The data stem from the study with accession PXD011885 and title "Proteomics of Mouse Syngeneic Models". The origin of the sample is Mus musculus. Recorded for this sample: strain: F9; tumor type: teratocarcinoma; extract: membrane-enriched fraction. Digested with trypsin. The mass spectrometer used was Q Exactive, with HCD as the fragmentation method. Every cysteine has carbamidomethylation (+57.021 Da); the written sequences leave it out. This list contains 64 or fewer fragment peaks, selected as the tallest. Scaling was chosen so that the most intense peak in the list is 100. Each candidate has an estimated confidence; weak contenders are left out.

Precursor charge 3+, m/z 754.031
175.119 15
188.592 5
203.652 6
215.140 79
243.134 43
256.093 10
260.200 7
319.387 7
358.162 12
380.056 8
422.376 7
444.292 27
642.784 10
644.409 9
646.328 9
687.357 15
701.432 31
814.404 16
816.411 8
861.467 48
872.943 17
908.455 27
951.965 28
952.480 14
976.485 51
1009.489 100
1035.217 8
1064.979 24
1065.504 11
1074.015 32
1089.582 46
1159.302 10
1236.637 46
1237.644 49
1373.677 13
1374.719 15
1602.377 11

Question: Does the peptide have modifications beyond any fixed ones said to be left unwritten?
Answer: Nope.

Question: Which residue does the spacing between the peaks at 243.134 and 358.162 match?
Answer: Subtraction gives 115.028, which matches the residue mass of aspartate (D) (115.027).

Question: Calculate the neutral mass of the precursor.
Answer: 2259.071 Da, found by subtracting 1.00728 from the m/z and multiplying the difference by 3.

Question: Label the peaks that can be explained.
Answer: 175.119 y1 +R; 444.292 y4 +VAV; 644.409 y6 +SI; 701.432 y7 +G; 861.467 y8 +C; 976.485 y9 +D; 1089.582 y10 +L; 1236.637 y11 +F; 1373.677 y12 +H; 687.357 y12²⁺; 816.411 y14²⁺ +EE; 872.943 y15²⁺ +L; 908.455 y16²⁺ +A; 951.965 y17²⁺ +S; 1009.489 y18²⁺ +D; 1074.015 y19²⁺ +E; 243.134 b2 +IE; 358.162 b3 +D; 1065.504 y19-NH3²⁺; 215.140 a2; 1237.644 y11 13C

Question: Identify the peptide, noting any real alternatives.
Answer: IEDSALEEHFLDCGSIVAVR
ID confidence: 0.90

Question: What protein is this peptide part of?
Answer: RNA-binding protein 34 (Rbm34, Q8C5L7), residues 302 to 321.

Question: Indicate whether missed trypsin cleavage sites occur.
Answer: No site was missed.

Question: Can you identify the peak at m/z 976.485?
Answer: At m/z 976.485 the ion is y9, which denotes the last 9 residues (DCGSIVAVR), charge 1+.

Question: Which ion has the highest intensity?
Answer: m/z 1009.489 is due to y18²⁺, that is, the last 18 residues (DSALEEHFLDCGSIVAVR), charge 2+.